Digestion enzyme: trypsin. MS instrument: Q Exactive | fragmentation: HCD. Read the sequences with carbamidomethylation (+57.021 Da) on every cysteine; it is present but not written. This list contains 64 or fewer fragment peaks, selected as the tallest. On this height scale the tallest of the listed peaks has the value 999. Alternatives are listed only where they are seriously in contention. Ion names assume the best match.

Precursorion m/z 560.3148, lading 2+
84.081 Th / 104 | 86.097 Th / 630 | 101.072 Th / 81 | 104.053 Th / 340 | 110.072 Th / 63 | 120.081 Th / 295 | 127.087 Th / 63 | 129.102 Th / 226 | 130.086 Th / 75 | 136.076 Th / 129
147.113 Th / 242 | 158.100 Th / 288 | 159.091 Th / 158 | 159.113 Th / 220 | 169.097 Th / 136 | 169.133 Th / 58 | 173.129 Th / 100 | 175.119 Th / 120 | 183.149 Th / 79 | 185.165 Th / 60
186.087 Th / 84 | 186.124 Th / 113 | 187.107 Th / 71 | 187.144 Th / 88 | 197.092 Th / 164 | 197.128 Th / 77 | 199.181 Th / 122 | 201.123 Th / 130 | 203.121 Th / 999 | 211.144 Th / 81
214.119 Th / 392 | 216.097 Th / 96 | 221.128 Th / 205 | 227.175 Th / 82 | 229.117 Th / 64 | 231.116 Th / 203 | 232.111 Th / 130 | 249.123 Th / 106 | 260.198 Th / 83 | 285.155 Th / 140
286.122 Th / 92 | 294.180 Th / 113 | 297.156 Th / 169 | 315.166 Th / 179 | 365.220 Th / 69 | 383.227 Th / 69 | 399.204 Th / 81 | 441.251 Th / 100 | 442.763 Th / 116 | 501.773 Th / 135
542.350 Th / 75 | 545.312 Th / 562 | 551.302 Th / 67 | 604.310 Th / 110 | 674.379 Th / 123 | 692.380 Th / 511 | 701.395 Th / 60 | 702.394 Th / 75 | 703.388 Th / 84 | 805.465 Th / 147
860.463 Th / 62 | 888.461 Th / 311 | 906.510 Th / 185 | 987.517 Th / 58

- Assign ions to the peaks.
  147.113	y1
260.198	y2
545.312	y5
692.380	y6
805.465	y7
906.510	y8
214.119	b2
315.166	b3
129.102	y1-H2O
130.086	y1-NH3
501.773	y9-H2O++
197.092	b2-NH3
297.156	b3-H2O
186.124	a2
216.097	internal NT
286.122	internal PGM
399.204	internal PGMI
84.081	imm K-NH3
86.097	imm L/I
104.053	imm M
120.081	imm F

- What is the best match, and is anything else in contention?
  - VNTLFPGMIK (prob. 99%)

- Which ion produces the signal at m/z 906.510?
  m/z 906.510 is assigned as y8, that is, the last 8 residues (TLFPGMIK), charge 1+.